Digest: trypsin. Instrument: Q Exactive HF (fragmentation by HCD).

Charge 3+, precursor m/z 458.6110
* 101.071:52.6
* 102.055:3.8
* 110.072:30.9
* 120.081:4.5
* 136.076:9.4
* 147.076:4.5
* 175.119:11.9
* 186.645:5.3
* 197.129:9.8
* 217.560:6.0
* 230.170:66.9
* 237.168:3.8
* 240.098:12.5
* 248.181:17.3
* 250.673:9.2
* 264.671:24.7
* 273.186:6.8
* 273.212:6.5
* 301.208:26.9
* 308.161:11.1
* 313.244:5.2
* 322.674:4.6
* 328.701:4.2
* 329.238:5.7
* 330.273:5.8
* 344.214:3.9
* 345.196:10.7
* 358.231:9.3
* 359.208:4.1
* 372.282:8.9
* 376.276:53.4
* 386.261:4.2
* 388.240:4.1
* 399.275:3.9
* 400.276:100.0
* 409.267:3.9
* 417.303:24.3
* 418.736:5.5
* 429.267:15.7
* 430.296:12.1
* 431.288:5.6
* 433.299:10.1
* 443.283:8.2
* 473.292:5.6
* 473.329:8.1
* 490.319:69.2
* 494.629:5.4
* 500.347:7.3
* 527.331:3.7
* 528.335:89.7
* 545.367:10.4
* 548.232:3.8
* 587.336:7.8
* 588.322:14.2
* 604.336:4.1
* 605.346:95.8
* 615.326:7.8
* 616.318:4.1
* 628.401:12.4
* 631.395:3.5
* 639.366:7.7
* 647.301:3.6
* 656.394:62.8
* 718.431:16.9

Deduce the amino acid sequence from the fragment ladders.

The precursor's neutral mass is 1372.811 Da, given m/z 458.6110 and charge 3+.

y series, C-terminal residue first, counted from water plus a proton (19.018):
y1 376.276: +357.258 = K(+229.16)
y2 490.319: +114.043 = N
y3 605.346: +115.027 = D
y4 718.431: +113.085 = L/I
What is left from the last y ion to MH+: 655.39 = an unread stretch

b series (read from the N-terminus; start 1.007, a proton):
b1 301.208: +300.201 = A with the terminal +229.16
b2 400.276: +99.068 = V
b3 528.335: +128.059 = Q
b4 656.394: +128.059 = Q

The matched sequence, [TMT6plex]-AVQQLDNK[TMT6plex], has a theoretical mass of 1372.808 Da. These steps cannot tell L from I.

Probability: 99%
Ion assignments: y(1) at 376.276 | y(2) at 490.319 | y(3) at 605.346 | y(4) at 718.431 | b(1) at 301.208 | b(2) at 400.276 | b(3) at 528.335 | b(4) at 656.394 | y(2)-NH3 at 473.292 | y(3)-H2O at 587.336 | y(3)-NH3 at 588.322 | b(4)-NH3 at 639.366 | a(1) at 273.212 | a(2) at 372.282 | a(4) at 628.401 | immonium Q at 101.071 | whole tag at 230.170